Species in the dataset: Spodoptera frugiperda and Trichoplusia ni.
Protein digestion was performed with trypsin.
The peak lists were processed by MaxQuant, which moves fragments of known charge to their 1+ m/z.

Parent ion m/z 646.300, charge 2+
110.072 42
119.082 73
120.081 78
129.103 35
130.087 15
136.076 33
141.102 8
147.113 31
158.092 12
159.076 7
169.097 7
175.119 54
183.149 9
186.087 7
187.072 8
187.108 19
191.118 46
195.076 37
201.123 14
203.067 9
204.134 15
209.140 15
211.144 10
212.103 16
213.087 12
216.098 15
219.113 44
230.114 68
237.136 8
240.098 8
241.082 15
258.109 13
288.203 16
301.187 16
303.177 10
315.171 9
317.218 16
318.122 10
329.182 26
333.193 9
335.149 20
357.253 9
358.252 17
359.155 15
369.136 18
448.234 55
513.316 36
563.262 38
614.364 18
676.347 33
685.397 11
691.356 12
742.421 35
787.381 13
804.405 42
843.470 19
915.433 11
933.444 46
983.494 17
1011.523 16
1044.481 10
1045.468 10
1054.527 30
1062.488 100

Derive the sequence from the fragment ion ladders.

The neutral mass calculated from the precursor m/z 646.300 and charge 2+ is 1290.585 Da.

In the y series, reading runs from the C-terminus and begins at water plus a proton (19.018):
y1 175.119: +156.101 = R
y2 335.149: +160.030 = C(+57.02)
y3 448.234: +113.085 = L/I
y4 563.262: +115.028 = D
y5 676.347: +113.085 = L/I
y6 804.405: +128.058 = Q
y7 933.444: +129.039 = E
y8 1062.488: +129.044 = E
Intact peptide (MH+) less the final y ion: 229.10 = a gap that could be Q + T

b ions: N-terminus first, starting mass one proton (1.007):
b2 230.114: +229.107 = a gap that could be Q + T
b3 359.155: +129.041 = E

That gives <229.107>EEQLDLC[+57.0215]R; these steps do not settle the rest. L is written for L/I.

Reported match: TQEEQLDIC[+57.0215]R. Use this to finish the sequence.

TQ weighs 229.106, for the gap of 229.107.
Its calculated mass is 1290.587 Da, and the precursor gives 1290.585.

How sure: secure
Peak labels: {"y1": 175.12, "y2": 335.15, "y3": 448.23, "y4": 563.26, "y5": 676.35, "y6": 804.41, "y7": 933.44, "y8": 1062.49, "b2": 230.11, "b3": 359.16, "y1-NH3": 158.09, "y2-NH3": 318.12, "y6-NH3": 787.38, "y7-H2O": 915.43, "y8-H2O": 1044.48, "y8-NH3": 1045.47, "b2-H2O": 212.10, "b2-NH3": 213.09}